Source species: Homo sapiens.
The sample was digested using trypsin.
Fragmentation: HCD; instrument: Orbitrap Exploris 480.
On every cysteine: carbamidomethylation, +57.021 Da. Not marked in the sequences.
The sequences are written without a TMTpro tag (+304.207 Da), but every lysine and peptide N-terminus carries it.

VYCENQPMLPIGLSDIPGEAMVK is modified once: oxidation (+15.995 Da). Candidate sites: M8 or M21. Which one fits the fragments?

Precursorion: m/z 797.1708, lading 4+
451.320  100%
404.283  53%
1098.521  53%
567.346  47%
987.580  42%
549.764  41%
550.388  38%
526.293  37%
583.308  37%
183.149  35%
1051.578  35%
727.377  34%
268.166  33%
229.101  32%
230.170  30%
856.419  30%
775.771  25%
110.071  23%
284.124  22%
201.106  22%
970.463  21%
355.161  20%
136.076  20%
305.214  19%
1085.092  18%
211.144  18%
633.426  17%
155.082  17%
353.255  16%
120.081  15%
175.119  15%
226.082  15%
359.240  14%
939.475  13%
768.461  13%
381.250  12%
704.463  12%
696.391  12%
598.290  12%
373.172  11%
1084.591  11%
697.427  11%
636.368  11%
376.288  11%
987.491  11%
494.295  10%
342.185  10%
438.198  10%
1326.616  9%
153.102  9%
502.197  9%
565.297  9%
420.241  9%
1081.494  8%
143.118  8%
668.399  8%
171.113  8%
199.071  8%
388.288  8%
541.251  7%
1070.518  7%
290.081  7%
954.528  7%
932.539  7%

M21 accounts for y7++ at 526.293, y4 at 768.461 and y7 at 1051.578, which M8 cannot do. site: M21 | peptide: VYCENQPMLPIGLSDIPGEAM[+15.9949]VK.

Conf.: 99%
Peak assignments:
136.08	imm. Y
143.12	internal IG-CO
155.08	internal PG
171.11	internal IG
183.15	internal LP-CO
201.11	internal PM-CO
211.14	internal LP
229.10	internal PM
268.17	internal PIG
284.12	internal PGE
290.08	internal CE
305.21	cleaved tag
342.19	internal PML
355.16	internal PGEA
373.17	internal GLSD
376.29	a1
381.25	internal LPIG
404.28	b1
451.32	y1
494.30	y7-CH4SO++
502.20	internal PGEAM[+15.9949]
526.29	y7++
550.39	y2
567.35	b2
583.31	internal PIGLSD
633.43	y3-CH4SO
697.43	y3
704.46	y4-CH4SO
727.38	b3
768.46	y4
856.42	b4
954.53	y6
970.46	b5
987.58	y7-CH4SO
1051.58	y7
1081.49	b6-NH3
1098.52	b6
1326.62	b8